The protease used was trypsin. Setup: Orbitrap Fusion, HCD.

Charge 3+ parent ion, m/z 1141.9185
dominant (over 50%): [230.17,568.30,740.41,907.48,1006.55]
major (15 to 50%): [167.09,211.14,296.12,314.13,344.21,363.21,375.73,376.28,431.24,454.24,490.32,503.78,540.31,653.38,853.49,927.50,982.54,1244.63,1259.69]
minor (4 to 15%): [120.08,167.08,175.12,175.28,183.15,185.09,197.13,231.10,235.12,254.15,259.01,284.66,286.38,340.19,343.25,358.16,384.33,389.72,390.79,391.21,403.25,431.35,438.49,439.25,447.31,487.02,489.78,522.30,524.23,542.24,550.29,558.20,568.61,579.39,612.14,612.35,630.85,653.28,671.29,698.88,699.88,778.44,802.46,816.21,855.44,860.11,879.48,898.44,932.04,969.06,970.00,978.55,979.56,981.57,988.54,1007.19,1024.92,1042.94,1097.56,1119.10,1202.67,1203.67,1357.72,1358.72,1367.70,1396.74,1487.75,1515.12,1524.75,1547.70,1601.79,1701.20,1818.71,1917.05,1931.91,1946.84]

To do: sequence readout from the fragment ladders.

Precursor m/z = 1141.9185, charge = 3+, neutral mass = 3422.734 Da.

The y series goes from the C-terminus, and its starting value is water plus a proton (19.018):
y1 376.28: +357.26 = K(+229.16)
y2 490.32: +114.04 = N
y3 653.38: +163.06 = Y
y4 740.41: +87.03 = S
y5 853.49: +113.08 = L/I
y6 982.54: +129.05 = E
y7 1097.56: +115.02 = D
y8 1244.63: +147.07 = F
y9 1357.72: +113.09 = L/I
y11 1601.79: +244.07 = a gap that fits D + E, or M(+15.99) + P (order open)
Beyond the last y ion, up to the whole peptide (MH+): 1821.95 = an unread stretch

Reading from the N-terminal end, the b series starts at a proton (1.007):
b1 344.21: +343.20 = N with the terminal +229.16
b2 431.24: +87.03 = S
b3 568.30: +137.06 = H
b5 778.44: +210.14 = a gap that fits L/I + P (order open)
b6 907.48: +129.04 = E
b7 1006.55: +99.07 = V
b9 1202.67: +196.12 = a gap that fits P + V (order open)
b10 1259.69: +57.02 = G
b11 1396.74: +137.05 = H

Joining the ladders at b 1396.74 and y 1601.79: 426.22 = an unread stretch

What the steps support is [+229.1629]-NSH[210.14]EV[196.12]GH[426.22][244.07]LFDELSYNK[+229.1629]; they leave the rest open. L stands for leucine or isoleucine, which have the same mass.

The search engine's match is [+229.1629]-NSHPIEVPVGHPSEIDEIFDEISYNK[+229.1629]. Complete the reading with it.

210.14 = PI (calculated 210.137)
196.12 = PV (calculated 196.121)
426.22 = PSEI (calculated 426.211)
244.07 = DE (calculated 244.070)
Whole peptide: calculated 3422.740 Da, measured 3422.734.

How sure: 0.99
Fragment assignments: immonium F 120.08 | int(PS-H2O) 167.08 | int(PI-CO) 183.15 | int(PS) 185.09 | int(VP) 197.13 | int(PI) 211.14 | whole tag 230.17 | int(HP) 235.12 | int(PVG) 254.15 | b3²⁺ 284.66 | int(PSE-H2O) 296.12 | int(PSE) 314.13 | int(PIE) 340.19 | b1 344.21 | int(EID) 358.16 | y1 376.28 | b5²⁺ 389.72 | int(PVGH) 391.21 | a2 403.25 | b2 431.24 | int(PIEV) 439.25 | b6²⁺ 454.24 | y2 490.32 | b7²⁺ 503.78 | a3 540.31 | int(PSEID) 542.24 | b3-H2O 550.29 | b3 568.30 | y3 653.38 | int(PSEIDE) 671.29 | b11²⁺ 698.88 | y4 740.41 | b5 778.44 | y5 853.49 | b14²⁺ 855.44 | a6 879.48 | b6 907.48 | a7 978.55 | a7 iso1 979.56 | y6 982.54 | b7-H2O 988.54 | b7 1006.55 | y7 1097.56 | b9 1202.67 | b9 iso1 1203.67 | y8 1244.63 | b10 1259.69 | y9 1357.72 | y9 iso1 1358.72 | b11 1396.74 | b25²⁺ 1524.75 | y11 1601.79